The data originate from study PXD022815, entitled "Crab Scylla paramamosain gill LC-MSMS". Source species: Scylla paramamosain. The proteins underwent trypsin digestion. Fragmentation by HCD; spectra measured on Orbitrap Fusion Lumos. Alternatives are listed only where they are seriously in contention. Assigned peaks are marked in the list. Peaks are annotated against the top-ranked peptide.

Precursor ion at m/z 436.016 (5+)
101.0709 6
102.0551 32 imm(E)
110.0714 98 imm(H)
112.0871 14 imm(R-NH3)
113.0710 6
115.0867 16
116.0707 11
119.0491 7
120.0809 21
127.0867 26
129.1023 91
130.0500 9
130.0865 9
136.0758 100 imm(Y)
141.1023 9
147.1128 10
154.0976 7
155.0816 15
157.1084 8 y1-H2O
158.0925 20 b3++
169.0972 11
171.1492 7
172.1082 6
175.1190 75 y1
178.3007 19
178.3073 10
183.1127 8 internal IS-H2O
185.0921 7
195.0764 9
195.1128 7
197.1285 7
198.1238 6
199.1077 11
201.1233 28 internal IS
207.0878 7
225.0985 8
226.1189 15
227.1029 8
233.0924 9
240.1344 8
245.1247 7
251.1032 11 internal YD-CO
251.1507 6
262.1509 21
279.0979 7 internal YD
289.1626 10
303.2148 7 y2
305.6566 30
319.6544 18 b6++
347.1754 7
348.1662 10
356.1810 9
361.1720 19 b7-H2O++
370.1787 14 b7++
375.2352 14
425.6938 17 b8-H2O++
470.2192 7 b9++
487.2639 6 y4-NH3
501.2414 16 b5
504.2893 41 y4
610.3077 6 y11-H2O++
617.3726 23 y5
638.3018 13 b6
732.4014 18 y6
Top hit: GTRGEHTEAEGGVYDISNKR (high, 99%)
Chemical formula: C89H142N30O34 | Calculated mass: 2175.0305 Da | Explained intensity: 54% | Bond coverage: 10 of 19 | Observed mass: 2175.044 Da | Stretches of unproven order: G1-R3, G4-E5, E8-A9, E10-Y14, S17-N18